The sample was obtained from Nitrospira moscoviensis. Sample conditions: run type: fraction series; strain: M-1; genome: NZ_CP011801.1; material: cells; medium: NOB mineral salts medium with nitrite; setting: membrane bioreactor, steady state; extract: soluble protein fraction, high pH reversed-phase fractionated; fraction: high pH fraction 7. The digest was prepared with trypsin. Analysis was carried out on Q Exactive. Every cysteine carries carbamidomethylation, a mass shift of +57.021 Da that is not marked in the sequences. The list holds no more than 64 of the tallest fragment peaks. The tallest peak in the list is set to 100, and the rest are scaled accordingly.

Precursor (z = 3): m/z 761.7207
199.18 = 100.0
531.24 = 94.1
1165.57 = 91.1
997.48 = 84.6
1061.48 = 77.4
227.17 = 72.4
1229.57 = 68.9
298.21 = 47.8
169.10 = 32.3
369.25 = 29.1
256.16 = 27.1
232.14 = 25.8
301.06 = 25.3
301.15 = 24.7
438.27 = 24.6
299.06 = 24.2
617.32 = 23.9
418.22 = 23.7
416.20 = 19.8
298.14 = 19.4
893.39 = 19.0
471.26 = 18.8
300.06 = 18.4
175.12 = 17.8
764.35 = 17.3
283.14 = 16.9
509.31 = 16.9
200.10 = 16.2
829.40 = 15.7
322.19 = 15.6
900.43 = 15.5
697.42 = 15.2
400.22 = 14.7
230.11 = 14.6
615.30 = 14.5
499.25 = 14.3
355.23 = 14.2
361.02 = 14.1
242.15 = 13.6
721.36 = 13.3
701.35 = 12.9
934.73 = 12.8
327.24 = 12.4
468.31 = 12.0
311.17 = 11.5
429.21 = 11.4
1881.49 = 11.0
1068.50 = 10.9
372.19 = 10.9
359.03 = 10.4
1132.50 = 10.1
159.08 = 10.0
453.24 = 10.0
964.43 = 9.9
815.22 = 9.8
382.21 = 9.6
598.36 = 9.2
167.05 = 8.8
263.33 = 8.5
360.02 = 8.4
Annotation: 159.08 SA internal, 169.10 PA internal, 175.12 y1, 199.18 a2, 200.10 AQ internal, 227.17 b2, 230.11 SAA internal, 232.14 y2, 242.15 AAV internal, 256.16 IAA internal, 298.14 PAE internal, 298.21 b3, 301.15 SAAA internal, 355.23 IAAV internal, 369.25 b4, 418.22 y3, 468.31 b5, 499.25 y9-CH4SO^2, 531.24 y9^2, 615.30 y11^2, 617.32 y5, 697.42 b8, 764.35 y6, 829.40 y16^2, 893.39 y7, 900.43 y8-CH4SO, 964.43 y8, 997.48 y9-CH4SO, 1061.48 y9, 1165.57 y11-CH4SO, 1229.57 y11
First choice: IIAAVSAAAQGTPAPAEM(ox)AQWGR, very high, 99%
Molecular formula: C99H159N29O31S
Calculated monoisotopic mass: 2282.1478 Da
Error: -3.3 ppm
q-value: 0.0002
Protein match: Urate oxidase N-terminal domain-containing protein (NITMOv2_4065, A0A0K2GHX6)
Observed mass: 2282.140 Da